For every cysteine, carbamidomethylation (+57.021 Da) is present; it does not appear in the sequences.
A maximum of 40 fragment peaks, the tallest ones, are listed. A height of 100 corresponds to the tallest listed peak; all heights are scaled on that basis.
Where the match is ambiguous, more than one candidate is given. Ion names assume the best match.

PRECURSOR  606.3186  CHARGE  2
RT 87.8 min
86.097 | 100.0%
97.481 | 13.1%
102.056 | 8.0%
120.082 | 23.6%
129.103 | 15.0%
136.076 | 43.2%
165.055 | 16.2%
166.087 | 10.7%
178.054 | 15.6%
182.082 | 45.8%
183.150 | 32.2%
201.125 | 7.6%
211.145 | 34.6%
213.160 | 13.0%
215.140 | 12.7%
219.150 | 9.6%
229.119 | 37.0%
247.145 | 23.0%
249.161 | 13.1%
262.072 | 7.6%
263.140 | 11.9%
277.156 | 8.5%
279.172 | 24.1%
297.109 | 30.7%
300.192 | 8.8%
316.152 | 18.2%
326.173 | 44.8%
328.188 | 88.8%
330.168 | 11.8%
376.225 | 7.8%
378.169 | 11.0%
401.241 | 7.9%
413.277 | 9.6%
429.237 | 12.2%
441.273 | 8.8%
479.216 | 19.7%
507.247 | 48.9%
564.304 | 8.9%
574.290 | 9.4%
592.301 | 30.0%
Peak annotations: 182.08 = y1 +Y, 297.11 = y2 +D, 507.25 = y4 +PL, 215.14 = b2 +IT, 330.17 = b3 +D, 429.24 = b4 +V, 592.30 = b5 +Y, 574.29 = b5-H2O, 401.24 = a4, 564.30 = a5, 316.15 = int. TDV, 326.17 = int. PLD, 376.23 = int. VYI, 378.17 = int. DVY, 479.22 = int. TDVY, 86.10 = L/I immonium, 136.08 = Y immonium
Match: ITDVYIPLDY
Reliability: very strong, 99%
Not ruled out: nothing close
Modifications: none; Calculated mass: 1210.6122 Da; Error: +8.7 ppm; Matched intensity: 51%; Cleavage: one end was not made by the enzyme

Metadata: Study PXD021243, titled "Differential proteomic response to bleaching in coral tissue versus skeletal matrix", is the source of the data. Digestion enzyme: trypsin. Instrument and fragmentation method: Q Exactive, HCD.